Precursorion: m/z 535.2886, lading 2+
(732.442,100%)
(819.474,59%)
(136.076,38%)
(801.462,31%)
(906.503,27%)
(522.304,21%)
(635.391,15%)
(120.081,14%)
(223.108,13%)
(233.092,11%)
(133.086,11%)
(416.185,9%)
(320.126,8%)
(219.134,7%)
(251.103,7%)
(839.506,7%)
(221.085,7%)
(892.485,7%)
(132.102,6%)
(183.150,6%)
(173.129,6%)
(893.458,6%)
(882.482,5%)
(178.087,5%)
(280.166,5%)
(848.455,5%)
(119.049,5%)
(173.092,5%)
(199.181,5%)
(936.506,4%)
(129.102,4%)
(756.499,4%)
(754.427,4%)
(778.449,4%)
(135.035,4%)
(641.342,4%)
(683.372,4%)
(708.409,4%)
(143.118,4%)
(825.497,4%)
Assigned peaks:
y(1) +L	132.10
y(2) +S	219.13
y(4) +FR	522.30
y(5) +L	635.39
y(6) +P	732.44
y(7) +S	819.47
y(8) +S	906.50
b(2) +YS	251.10
y(7)-H2O	801.46
b(2)-H2O	233.09
b(3)-H2O	320.13
a(2)	223.11
immonium F	120.08
immonium Y	136.08
Leading candidate: YSSPLFRSL (prob. 99%)
Molecular formula: C50H76N12O14
Error: +2.1 ppm
Cleavages seen: 7 of 8
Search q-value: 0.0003
Source protein: Protein LMBR1L (LMBR1L, Q6UX01)
Organism: Homo sapiens
Order not fixed by the main ion series: F6-R7

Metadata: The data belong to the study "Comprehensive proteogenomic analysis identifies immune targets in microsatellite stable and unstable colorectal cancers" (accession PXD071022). Source species: Homo sapiens. Experimental condition: material: primary tumor tissue (colon); clinical group: colorectal adenocarcinoma; extract: HLA class I peptides (W6/32 immunoprecipitation). Was there a digestion step? No, the peptides were measured without protease treatment. For these measurements the instrument was Orbitrap Ascend.